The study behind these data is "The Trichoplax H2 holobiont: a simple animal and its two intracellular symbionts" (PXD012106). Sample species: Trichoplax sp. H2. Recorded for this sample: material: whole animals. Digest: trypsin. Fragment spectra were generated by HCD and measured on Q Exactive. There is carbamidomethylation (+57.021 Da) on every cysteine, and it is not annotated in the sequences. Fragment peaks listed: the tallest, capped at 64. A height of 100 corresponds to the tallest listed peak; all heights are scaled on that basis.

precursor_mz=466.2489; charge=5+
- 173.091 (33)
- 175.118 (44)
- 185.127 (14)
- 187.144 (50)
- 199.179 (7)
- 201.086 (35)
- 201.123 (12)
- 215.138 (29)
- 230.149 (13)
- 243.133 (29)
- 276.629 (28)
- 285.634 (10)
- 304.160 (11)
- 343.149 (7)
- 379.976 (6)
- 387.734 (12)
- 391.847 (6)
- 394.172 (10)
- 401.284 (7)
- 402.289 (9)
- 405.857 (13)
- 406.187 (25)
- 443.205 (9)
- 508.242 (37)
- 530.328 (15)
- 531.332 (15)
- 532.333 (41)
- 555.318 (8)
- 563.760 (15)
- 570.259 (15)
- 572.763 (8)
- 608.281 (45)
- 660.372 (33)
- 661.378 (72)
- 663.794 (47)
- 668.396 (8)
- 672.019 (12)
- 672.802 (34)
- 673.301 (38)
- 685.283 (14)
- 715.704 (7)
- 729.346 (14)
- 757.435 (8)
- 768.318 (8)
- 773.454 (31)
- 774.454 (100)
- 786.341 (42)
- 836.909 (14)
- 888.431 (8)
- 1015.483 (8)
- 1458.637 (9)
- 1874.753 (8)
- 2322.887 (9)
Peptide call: LAETLKTLLEAETKTDEHER
Posterior probability: 99%
PTMs: none; Chemical formula: C99H167N27O37; Calculated mass: 2326.2016 Da; Error: +2.8 ppm; Backbone bonds with an ion: 13 of 19; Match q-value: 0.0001; Source protein: Tropomyosin (TRIADDRAFT_60383, B3S827)
Labelled peaks: {"y1+": 175.118, "b2+": 185.127, "y4-H2O++": 276.629, "y4++": 285.634, "y2+": 304.160, "y5++": 343.149, "y10+++": 405.857, "y8++": 508.242, "y9-H2O++": 563.760, "y4+": 570.259, "y9++": 572.763, "y10++": 608.281, "y11-H2O++": 663.794, "y17+++": 672.019, "y11++": 672.802, "y11++ isotope": 673.301, "y5+": 685.283, "y12++": 729.346, "b7+": 757.435, "y6-H2O+": 768.318, "y6+": 786.341, "y8+": 1015.483}